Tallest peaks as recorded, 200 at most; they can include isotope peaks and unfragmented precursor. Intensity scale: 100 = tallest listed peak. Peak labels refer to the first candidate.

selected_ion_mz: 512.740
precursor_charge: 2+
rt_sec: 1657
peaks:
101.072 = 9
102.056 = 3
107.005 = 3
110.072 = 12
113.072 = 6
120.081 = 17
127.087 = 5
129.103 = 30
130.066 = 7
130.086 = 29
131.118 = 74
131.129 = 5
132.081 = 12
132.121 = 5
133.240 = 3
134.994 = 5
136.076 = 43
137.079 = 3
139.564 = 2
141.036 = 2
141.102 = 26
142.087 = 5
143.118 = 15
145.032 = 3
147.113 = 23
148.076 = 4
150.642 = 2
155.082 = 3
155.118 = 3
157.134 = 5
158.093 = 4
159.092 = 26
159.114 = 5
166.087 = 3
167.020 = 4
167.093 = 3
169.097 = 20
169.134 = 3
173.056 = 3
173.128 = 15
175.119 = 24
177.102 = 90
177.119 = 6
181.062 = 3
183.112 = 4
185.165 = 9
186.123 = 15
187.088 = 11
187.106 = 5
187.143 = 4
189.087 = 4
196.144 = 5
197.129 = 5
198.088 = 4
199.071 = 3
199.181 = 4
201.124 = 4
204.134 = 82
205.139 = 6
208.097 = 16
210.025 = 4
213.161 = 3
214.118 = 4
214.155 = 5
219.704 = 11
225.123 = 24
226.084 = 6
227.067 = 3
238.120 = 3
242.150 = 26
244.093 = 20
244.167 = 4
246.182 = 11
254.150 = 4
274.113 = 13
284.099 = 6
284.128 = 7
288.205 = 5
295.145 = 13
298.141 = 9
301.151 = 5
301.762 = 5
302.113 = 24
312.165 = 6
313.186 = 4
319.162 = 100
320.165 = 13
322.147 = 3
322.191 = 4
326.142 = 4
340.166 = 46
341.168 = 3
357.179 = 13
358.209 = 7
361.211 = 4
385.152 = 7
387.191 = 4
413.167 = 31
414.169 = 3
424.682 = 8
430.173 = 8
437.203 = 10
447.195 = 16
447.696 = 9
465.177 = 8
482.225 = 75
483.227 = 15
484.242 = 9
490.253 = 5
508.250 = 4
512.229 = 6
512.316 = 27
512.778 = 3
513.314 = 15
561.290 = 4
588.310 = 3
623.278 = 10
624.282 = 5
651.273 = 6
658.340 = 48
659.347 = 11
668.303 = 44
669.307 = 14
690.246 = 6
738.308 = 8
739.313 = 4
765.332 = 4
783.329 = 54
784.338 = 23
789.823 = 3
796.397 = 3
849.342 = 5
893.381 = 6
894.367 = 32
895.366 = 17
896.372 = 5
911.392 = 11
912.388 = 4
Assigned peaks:
101.072,imm Q
129.103,y1-H2O
130.086,y1-NH3
136.076,imm Y
137.079,imm Y isotope
147.113,y1
159.092,imm W
214.155,a2
225.123,b2-NH3
242.150,b2
301.151,y2-H2O
319.162,y2
320.165,y2 isotope
326.142,y4-NH3++
357.179,b3
430.173,internal QDW
447.195,y6-H2O++
447.696,y6-H2O++ isotope
465.177,internal DWY
482.225,y3
483.227,y3 isotope
651.273,y4-NH3
668.303,y4
669.307,y4 isotope
783.329,y5
784.338,y5 isotope
893.381,y6-H2O
894.367,y6-NH3
895.366,y6-NH3 isotope
896.372,y6-NH3 2nd isotope
911.392,y6
912.388,y6 isotope
Assignment: IQDWYD[+57.0215]K (prob. 0.65); else IQDWYDK[+57.0215] (prob. 0.10)
Precursor neutral mass: 1023.465 Da

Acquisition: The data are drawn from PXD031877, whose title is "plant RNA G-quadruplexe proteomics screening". Sample from Arabidopsis thaliana. Sample conditions: material: 7-day-old seedling lysate. The digesting enzyme was trypsin. Instrument | Q Exactive HF-X.